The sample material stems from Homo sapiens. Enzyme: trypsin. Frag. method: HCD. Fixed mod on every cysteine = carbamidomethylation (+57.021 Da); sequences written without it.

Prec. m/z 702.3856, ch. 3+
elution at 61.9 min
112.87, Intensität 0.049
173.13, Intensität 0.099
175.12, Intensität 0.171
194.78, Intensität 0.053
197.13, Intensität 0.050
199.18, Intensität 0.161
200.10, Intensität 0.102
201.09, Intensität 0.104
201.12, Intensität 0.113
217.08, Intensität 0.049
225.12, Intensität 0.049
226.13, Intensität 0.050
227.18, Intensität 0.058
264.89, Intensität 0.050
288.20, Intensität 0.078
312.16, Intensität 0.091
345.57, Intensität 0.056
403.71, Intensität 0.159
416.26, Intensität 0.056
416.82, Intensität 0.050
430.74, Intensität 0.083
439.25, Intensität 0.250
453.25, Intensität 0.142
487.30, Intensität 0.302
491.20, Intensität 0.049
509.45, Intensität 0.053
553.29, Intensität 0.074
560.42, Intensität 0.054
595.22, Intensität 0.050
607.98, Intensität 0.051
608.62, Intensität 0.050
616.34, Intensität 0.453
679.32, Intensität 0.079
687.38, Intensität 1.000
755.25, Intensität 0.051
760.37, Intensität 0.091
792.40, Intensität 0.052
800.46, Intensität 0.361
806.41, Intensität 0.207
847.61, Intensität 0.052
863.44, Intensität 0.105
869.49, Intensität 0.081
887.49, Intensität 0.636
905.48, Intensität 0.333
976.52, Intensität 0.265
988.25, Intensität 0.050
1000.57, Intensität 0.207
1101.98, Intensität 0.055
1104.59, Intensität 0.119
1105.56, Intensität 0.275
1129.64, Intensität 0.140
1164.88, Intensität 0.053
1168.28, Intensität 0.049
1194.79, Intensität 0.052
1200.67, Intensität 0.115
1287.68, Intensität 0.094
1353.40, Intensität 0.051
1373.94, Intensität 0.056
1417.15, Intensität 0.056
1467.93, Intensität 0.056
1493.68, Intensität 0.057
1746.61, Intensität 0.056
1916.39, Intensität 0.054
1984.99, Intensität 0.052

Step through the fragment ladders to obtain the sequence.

Precursor at m/z 702.3856 and 3+, hence neutral mass 2104.135 Da.

Beginning at water plus a proton (19.018), read the y ions from the C-terminus:
y1 175.12: +156.10 = R
y2 288.20: +113.08 = L/I
y3 416.26: +128.06 = Q
y4 487.30: +71.04 = A
y5 616.34: +129.04 = E
y6 687.38: +71.04 = A
y7 800.46: +113.08 = L/I
y8 887.49: +87.03 = S
y9 1000.57: +113.08 = L/I
y11 1200.67: +200.10 = a mass that would fit L/I + S, or T + V
Intact peptide (MH+) less the final y ion: 904.47 = a stretch of undetermined residues

We read the b series from the N-terminus, starting from a proton (1.007):
b2 227.18: +226.17 = perhaps L/I + L/I
b ion 806.41: +579.23 = a stretch of undetermined residues
b ion 905.48: +99.07 = V
b ion 976.52: +71.04 = A
b ion 1105.56: +129.04 = perhaps E

What the steps support is <gap 226.17><gap 579.23>VA<gap 129.04>LSLAEAQLR; they leave the rest open. Any L could be I.

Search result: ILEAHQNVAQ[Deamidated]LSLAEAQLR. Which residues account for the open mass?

226.17: IL, 226.168 by calculation
579.23: EAHQN, 579.240 by calculation
129.04: Q[Deamidated], 129.043 by calculation
Total: 2104.128 Da calculated, 2104.135 Da from the precursor.

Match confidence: near certain, 99%
Annotation: 173.13 = int LS-CO, 175.12 = y1, 199.18 = a2, 200.10 = int AQ, 201.09 = int EA, 201.12 = int LS, 227.18 = b2, 288.20 = y2, 403.71 = b7^2+, 416.26 = y3, 453.25 = b8^2+, 487.30 = y4, 553.29 = b10^2+, 616.34 = y5, 687.38 = y6, 800.46 = y7, 806.41 = b7, 869.49 = y8-H2O, 887.49 = y8, 905.48 = b8, 976.52 = b9, 1000.57 = y9, 1105.56 = b10, 1200.67 = y11, 1287.68 = b12-H2O